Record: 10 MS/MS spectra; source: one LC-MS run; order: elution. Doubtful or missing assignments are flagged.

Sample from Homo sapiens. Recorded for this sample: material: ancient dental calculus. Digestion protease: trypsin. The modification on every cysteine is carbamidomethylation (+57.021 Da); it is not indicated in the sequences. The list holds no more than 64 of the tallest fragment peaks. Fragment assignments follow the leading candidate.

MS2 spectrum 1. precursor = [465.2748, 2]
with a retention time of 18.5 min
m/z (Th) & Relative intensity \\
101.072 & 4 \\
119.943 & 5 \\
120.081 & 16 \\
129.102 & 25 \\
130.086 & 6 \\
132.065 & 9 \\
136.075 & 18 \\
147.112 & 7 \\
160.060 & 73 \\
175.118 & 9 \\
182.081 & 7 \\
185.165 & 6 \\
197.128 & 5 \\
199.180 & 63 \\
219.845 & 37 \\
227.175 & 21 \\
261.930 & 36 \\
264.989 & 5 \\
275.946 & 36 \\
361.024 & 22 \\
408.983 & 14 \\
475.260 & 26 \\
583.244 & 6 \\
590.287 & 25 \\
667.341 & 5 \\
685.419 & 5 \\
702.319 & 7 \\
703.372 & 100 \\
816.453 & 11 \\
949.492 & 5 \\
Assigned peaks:
175.12	y(1)
475.26	y(4)
590.29	y(5)
703.37	y(6)
816.45	y(7)
227.18	b(2)
199.18	a(2)
101.07	Q immonium
Likeliest peptide: IILN(+0.98)QTAR (very high)
Modifications: deamidation on N4
Cleavages seen: 5 of 7
Source protein: Protein LEG1 homolog (LEG1, Q6P5S2)
Taxon: Homo sapiens
Measured neutral mass: 928.535 Da
Residues whose order the peaks leave open: Q5-A7

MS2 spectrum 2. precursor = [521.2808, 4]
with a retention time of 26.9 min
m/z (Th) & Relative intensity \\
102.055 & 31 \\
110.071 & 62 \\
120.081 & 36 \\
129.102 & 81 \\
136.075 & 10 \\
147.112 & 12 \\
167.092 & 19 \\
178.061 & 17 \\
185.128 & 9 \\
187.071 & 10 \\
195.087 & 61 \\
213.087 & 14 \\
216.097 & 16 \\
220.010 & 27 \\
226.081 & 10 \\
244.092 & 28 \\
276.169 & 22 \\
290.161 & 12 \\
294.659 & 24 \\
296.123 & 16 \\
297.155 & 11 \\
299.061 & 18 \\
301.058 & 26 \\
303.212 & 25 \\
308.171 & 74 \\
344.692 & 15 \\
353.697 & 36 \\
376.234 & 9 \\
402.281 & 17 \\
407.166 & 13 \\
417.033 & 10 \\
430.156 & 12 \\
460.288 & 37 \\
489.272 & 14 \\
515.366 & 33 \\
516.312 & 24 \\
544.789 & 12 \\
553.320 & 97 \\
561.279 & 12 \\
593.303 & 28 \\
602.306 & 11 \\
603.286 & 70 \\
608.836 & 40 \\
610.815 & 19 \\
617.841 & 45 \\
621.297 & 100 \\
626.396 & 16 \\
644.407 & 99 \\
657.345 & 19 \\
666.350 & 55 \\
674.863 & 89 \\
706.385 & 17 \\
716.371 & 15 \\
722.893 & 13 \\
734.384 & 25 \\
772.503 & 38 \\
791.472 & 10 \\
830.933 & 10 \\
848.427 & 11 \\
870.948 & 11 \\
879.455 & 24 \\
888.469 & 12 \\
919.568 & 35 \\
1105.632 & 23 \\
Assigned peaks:
147.11	y(1)
303.21	y(2)
402.28	y(3)
515.37	y(4)
644.41	y(5)
772.50	y(6)
919.57	y(7)
460.29	y(7)++
1105.63	y(9)
553.32	y(9)++
617.84	y(10)++
674.86	y(11)++
308.17	b(3)
621.30	b(6)
734.38	b(7)
848.43	b(8)
129.10	y(1)-H2O
626.40	y(5)-H2O
608.84	y(10)-H2O++
666.35	y(11)-NH3++
722.89	y(12)-NH3++
830.93	y(14)-NH3++
879.46	y(15)-NH3++
290.16	b(3)-H2O
603.29	b(6)-H2O
716.37	b(7)-H2O
593.30	a(6)
706.39	a(7)
167.09	internal-GH-CO
187.07	internal-Q(+0.98)G
195.09	internal-GH
213.09	internal-PD
216.10	internal-NQ(+0.98)-CO
244.09	internal-NQ(+0.98)
276.17	internal-FK
407.17	internal-GHPD
430.16	internal-NQ(+0.98)GE
102.06	E immonium
110.07	H immonium
120.08	F immonium
Likeliest peptide: LGHPDTLNQ(+0.98)GEFKELVRK (very high)
Modifications: deamidation on Q9
Cleavages seen: 12 of 17
Source protein: Protein S100-A9 (S100A9, P06702)
Taxon: Homo sapiens
Measured neutral mass: 2081.094 Da
Residues whose order the peaks leave open: L1-H3, P4-T6, G10-E11

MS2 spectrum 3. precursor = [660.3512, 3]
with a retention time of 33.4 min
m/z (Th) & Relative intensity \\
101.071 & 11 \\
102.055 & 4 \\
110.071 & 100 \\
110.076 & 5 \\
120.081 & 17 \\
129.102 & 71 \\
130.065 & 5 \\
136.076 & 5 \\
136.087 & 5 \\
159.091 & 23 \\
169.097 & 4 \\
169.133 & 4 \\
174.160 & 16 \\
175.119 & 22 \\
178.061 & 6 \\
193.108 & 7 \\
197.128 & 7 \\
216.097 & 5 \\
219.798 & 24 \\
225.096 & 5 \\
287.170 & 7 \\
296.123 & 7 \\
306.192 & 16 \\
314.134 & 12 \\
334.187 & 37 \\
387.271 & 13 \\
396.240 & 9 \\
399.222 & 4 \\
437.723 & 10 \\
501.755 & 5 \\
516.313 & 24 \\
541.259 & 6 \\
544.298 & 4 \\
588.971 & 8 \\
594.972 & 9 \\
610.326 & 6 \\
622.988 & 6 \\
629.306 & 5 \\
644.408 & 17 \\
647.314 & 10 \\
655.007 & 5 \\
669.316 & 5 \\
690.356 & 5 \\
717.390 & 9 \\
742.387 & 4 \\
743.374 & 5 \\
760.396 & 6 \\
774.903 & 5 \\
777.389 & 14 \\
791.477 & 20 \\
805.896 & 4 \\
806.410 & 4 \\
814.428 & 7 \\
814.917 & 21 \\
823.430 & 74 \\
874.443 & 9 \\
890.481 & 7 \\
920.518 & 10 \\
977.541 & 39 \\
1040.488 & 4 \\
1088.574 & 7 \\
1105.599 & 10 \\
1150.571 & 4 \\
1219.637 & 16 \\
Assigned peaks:
175.12	y(1)
387.27	y(3)
516.31	y(4)
644.41	y(5)
791.48	y(6)
396.24	y(6)++
920.52	y(7)
977.54	y(8)
1105.60	y(9)
1219.64	y(10)
610.33	y(10)++
717.39	y(12)++
774.90	y(13)++
823.43	y(14)++
594.97	y(15)+++
197.13	b(2)
334.19	b(3)
647.31	b(6)
760.40	b(7)
874.44	b(8)
437.72	b(8)++
501.76	b(9)++
1088.57	y(9)-NH3
544.30	y(9)-H2O++
814.43	y(14)-H2O++
814.92	y(14)-NH3++
629.31	b(6)-H2O
742.39	b(7)-H2O
169.13	a(2)
306.19	a(3)
296.12	internal-PDT-H2O
314.13	internal-PDT
541.26	internal-PDTLN
669.32	internal-PDTLNQ
101.07	Q immonium
102.06	E immonium
110.07	H immonium
120.08	F immonium
Likeliest peptide: (+26.02)-LGHPDTLNQGEFKELVR (high)
Modifications: an acetaldehyde adduct on the N-terminus
Cleavages seen: 14 of 16
Source protein: Protein S100-A9 (S100A9, P06702)
Taxon: Homo sapiens
Measured neutral mass: 1978.032 Da
Residues whose order the peaks leave open: L1-G2, L15-V16

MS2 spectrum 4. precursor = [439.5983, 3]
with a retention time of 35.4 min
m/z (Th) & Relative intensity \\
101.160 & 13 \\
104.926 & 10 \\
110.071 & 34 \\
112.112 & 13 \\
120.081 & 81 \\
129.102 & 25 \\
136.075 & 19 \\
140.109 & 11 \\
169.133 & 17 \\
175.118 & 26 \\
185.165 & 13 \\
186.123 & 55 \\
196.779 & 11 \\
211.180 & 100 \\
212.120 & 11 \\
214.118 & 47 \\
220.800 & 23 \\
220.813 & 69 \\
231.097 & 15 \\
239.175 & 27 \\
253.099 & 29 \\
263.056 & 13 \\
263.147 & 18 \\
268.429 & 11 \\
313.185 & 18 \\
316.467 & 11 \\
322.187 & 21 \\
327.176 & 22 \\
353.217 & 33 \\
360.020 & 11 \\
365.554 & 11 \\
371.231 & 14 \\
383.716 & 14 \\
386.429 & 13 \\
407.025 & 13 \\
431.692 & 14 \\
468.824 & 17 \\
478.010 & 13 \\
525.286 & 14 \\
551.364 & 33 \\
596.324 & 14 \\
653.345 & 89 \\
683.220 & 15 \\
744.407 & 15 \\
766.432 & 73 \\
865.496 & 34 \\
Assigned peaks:
175.12	y(1)
525.29	y(4)
263.15	y(4)++
596.32	y(5)
653.35	y(6)
327.18	y(6)++
766.43	y(7)
383.72	y(7)++
865.50	y(8)
239.18	b(2)
353.22	b(3)
112.11	a(1)
211.18	a(2)
186.12	internal-VN-CO
214.12	internal-VN
313.19	internal-VNV
110.07	H immonium
Likeliest peptide: (+26.02)-LVNVVLGAHNVR (moderate)
Measured neutral mass: 1315.773 Da

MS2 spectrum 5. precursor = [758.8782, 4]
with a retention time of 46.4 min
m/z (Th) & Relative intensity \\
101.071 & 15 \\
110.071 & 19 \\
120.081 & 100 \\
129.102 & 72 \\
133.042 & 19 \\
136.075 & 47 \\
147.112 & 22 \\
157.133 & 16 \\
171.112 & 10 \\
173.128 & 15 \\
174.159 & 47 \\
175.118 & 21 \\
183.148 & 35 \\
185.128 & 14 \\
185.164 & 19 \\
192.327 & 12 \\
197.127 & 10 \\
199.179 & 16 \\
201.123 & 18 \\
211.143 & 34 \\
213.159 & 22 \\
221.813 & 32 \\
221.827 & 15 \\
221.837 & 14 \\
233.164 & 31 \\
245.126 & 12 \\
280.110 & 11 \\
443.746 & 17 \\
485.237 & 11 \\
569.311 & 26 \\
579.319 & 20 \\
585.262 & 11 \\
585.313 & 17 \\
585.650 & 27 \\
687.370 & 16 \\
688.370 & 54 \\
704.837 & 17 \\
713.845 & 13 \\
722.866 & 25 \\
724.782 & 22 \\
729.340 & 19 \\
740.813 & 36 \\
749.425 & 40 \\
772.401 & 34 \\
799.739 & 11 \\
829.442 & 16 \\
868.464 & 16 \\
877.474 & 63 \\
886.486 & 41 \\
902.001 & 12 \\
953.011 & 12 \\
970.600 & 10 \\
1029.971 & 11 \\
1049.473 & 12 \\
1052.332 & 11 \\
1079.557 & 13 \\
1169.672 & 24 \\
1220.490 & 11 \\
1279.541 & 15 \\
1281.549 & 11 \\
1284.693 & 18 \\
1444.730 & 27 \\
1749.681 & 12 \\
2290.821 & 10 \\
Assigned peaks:
175.12	y(1)
579.32	y(5)
749.43	y(7)
886.49	y(8)
443.75	y(8)++
1169.67	y(11)
1284.69	y(12)
1444.73	y(13)
722.87	y(13)++
772.40	y(14)++
877.47	y(16)++
585.31	y(16)+++
569.31	b(6)
729.34	b(7)
1279.54	b(13)
868.46	y(8)-H2O
585.26	internal-PLVCN(+0.98)
101.07	Q immonium
110.07	H immonium
120.08	F immonium
133.04	C(cam) immonium
585.65	y(16)+++ 13C
Likeliest peptide: GRQAGVCFGDSGSPLVCN(+0.98)GLIHGIASFVR (high)
Modifications: deamidation on N18
Cleavages seen: 11 of 28
Source protein: Neutrophil elastase (ELANE, P08246)
Taxon: Homo sapiens
Measured neutral mass: 3031.484 Da
Residues whose order the peaks leave open: G1-V6, F8-S13, P14-L15, G19-I21, G23-I24, A25-V28

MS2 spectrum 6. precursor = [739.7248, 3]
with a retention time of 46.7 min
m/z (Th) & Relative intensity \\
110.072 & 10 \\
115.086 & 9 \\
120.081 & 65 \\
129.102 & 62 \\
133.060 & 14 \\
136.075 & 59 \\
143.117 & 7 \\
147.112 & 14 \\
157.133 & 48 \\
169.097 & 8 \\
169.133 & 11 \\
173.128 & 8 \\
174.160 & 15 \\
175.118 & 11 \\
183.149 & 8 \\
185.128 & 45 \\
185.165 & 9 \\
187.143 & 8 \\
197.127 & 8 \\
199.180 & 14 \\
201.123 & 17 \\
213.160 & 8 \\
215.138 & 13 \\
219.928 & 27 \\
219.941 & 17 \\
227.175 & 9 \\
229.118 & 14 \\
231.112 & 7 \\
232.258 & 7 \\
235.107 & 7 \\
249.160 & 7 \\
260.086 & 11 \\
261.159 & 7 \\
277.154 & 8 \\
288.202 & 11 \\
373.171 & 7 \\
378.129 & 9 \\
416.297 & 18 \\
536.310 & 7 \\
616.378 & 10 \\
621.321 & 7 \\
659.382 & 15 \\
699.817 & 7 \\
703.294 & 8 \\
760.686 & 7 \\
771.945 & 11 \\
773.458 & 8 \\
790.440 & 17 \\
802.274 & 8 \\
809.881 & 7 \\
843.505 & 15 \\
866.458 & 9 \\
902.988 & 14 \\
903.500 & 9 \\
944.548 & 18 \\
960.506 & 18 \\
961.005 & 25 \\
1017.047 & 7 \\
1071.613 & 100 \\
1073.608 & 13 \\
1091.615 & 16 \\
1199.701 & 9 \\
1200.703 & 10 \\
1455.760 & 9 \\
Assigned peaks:
147.11	y(1)
416.30	y(3)
659.38	y(5)
843.51	y(7)
944.55	y(8)
1091.62	y(9)
1455.76	y(13)
866.46	y(15)++
229.12	b(2)
373.17	b(4)
129.10	y(1)-H2O
1073.61	y(9)-H2O
201.12	a(2)
260.09	internal-DSG
120.08	F immonium
136.08	Y immonium
Likeliest peptide: IDSGLYLGSGYFTAIQN(+0.98)LRK (moderate); or IDSGLYLGSGYFTAIQ(+0.98)NLRK (very low)
The doubt is over which residue is modified.
Source protein: Lactotransferrin (LTF, P02788)
Taxon: Homo sapiens
Measured neutral mass: 2216.153 Da

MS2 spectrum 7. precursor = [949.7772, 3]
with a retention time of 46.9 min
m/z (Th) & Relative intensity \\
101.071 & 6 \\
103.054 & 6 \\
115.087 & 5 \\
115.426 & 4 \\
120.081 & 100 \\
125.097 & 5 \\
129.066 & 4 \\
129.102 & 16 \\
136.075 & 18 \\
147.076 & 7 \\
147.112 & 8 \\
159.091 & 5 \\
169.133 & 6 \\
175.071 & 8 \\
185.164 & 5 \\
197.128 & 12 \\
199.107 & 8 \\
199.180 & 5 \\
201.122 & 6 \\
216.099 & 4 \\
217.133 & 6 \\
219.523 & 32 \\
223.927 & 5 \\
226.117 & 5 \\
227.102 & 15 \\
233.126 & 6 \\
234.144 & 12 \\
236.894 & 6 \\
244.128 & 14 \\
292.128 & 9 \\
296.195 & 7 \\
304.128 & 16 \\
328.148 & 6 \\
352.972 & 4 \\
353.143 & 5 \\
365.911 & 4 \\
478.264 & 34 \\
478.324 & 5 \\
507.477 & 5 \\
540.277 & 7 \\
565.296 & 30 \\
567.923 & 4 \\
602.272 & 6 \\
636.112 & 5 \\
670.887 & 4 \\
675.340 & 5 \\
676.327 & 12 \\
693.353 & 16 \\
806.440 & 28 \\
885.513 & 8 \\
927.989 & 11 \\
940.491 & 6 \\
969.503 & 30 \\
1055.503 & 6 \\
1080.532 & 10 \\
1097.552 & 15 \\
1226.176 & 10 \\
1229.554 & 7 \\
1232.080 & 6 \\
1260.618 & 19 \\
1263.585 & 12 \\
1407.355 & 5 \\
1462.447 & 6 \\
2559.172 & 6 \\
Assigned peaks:
147.11	y(1)
234.14	y(2)
478.26	y(4)
565.30	y(5)
693.35	y(6)
806.44	y(7)
969.50	y(8)
1097.55	y(9)
1260.62	y(10)
175.07	b(2)
129.10	y(1)-H2O
675.34	y(6)-H2O
676.33	y(6)-NH3
1080.53	y(9)-NH3
540.28	y(9)-H2O++
304.13	b(3)-H2O
147.08	a(2)
199.11	internal-PE-CO
216.10	internal-NT
227.10	internal-PE
292.13	internal-YQ
328.15	internal-PET
101.07	Q immonium
120.08	F immonium
136.08	Y immonium
159.09	W immonium
Likeliest peptide: SSFPETM(+15.99)NKWNTFYQYLQSPFSK picked at isotope +1 (low); or SSFPETM(+15.99)NKWN(+0.98)TFYQYLQSPFSK (very low); or SSFPETM(+15.99)N(+0.98)KWNTFYQYLQSPFSK (very low); or SSFP(+15.99)ETMNKWNTFYQYLQSPFSK picked at isotope +1 (very low)
Source protein: Protein LEG1 homolog (LEG1, Q6P5S2)
Taxon: Homo sapiens
Measured neutral mass: 2846.310 Da (M+1 peak)

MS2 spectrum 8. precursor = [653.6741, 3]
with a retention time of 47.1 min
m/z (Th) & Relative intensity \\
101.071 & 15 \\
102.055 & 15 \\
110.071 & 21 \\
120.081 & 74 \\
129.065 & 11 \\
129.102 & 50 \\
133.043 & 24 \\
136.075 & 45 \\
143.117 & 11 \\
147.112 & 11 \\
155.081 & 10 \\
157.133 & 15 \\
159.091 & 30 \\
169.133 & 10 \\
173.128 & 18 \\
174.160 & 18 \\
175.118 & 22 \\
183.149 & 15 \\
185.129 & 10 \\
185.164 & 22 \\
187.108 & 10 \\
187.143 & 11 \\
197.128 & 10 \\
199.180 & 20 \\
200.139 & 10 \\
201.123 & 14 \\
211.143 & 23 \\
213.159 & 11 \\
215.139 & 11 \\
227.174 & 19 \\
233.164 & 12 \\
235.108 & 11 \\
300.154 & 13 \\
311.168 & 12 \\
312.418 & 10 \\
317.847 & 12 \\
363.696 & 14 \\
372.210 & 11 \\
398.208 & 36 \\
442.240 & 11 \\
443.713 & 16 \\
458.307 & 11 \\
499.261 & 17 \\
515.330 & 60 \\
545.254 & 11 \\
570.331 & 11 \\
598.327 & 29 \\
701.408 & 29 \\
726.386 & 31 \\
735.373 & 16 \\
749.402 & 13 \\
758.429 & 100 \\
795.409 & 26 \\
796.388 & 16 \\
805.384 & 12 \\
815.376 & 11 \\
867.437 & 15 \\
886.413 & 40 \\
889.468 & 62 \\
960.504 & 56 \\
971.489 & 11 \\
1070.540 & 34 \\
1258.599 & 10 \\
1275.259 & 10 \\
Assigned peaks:
175.12	y(1)
458.31	y(4)
515.33	y(5)
701.41	y(6)
758.43	y(7)
889.47	y(8)
960.50	y(9)
442.24	b(4)
499.26	b(5)
598.33	b(6)
726.39	b(7)
363.70	b(7)++
886.41	b(8)
443.71	b(8)++
1070.54	b(10)
1258.60	b(12)
570.33	a(6)
157.13	internal-LA-CO
185.13	internal-LA
199.18	internal-LL-CO
227.17	internal-LL
101.07	Q immonium
133.04	C(cam) immonium
159.09	W immonium
Likeliest peptide: RLGN(+0.98)GVQCLAMGWGLLGR (high)
Modifications: deamidation on N4
Cleavages seen: 12 of 17
Source protein: Neutrophil elastase (ELANE, P08246)
Taxon: Homo sapiens
Measured neutral mass: 1958.000 Da
Residues whose order the peaks leave open: R1-N4, L15-G17

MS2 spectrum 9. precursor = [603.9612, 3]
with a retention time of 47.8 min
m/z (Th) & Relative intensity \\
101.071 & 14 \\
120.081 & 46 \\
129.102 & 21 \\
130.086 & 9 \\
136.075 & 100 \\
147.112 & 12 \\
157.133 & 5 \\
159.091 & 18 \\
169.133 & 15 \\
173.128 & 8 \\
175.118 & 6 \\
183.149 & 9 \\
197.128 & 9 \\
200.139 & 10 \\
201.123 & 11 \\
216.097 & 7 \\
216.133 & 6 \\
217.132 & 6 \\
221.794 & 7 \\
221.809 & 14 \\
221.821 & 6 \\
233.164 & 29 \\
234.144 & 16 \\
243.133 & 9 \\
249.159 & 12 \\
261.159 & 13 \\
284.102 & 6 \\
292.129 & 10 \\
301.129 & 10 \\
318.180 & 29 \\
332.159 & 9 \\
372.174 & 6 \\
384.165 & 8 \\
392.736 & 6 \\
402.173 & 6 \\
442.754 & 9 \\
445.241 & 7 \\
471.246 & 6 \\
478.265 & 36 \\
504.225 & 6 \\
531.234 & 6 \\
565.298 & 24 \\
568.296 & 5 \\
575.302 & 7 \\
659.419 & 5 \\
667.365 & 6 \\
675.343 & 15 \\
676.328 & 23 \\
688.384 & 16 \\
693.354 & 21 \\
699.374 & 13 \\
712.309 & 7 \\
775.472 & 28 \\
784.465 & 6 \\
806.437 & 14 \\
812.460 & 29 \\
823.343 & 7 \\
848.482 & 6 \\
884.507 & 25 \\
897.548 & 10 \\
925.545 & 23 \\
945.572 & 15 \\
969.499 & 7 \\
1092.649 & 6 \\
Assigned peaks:
147.11	y(1)
234.14	y(2)
478.27	y(4)
565.30	y(5)
693.35	y(6)
806.44	y(7)
969.50	y(8)
301.13	b(2)
402.17	b(3)
712.31	b(5)
129.10	y(1)-H2O
130.09	y(1)-NH3
216.13	y(2)-H2O
675.34	y(6)-H2O
676.33	y(6)-NH3
284.10	b(2)-NH3
384.17	b(3)-H2O
531.23	b(4)-H2O
823.34	b(6)-NH3
216.10	internal-NT
292.13	internal-YQ
332.16	internal-SPF
101.07	Q immonium
120.08	F immonium
136.08	Y immonium
159.09	W immonium
Likeliest peptide: WNTFYQYLQSPFSK picked at isotope +1 (very high)
Modifications: none
Cleavages seen: 10 of 13
Source protein: Protein LEG1 homolog (LEG1, Q6P5S2)
Taxon: Homo sapiens
Measured neutral mass: 1808.862 Da (M+1 peak)
Residues whose order the peaks leave open: W1-N2, F4-Y5, P11-F12

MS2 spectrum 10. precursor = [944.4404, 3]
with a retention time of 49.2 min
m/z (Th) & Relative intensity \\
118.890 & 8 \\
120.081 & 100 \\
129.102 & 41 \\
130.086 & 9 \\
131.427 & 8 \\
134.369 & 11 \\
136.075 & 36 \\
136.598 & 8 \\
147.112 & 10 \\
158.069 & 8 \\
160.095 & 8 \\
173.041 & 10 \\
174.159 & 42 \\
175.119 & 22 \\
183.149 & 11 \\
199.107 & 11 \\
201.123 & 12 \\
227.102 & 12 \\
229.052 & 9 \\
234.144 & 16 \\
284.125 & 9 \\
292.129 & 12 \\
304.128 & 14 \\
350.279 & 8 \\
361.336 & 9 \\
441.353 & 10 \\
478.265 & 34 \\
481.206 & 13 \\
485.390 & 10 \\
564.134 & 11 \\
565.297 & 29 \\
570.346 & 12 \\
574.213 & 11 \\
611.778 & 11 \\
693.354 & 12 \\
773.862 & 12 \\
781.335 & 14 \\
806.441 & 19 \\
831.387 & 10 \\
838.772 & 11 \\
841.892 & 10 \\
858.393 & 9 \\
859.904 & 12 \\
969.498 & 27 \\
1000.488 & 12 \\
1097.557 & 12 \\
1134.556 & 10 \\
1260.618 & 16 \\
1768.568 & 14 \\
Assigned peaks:
147.11	y(1)
234.14	y(2)
478.27	y(4)
565.30	y(5)
693.35	y(6)
806.44	y(7)
969.50	y(8)
1097.56	y(9)
1260.62	y(10)
129.10	y(1)-H2O
130.09	y(1)-NH3
304.13	b(3)-H2O
199.11	internal-PE-CO
227.10	internal-PE
292.13	internal-YQ
120.08	F immonium
136.08	Y immonium
Likeliest peptide: SSFPETMNKWN(+0.98)TFYQYLQSPFSK (low); or SSFPETMN(+0.98)KWNTFYQYLQSPFSK (low)
Source protein: Protein LEG1 homolog (LEG1, Q6P5S2)
Taxon: Homo sapiens
Measured neutral mass: 2830.299 Da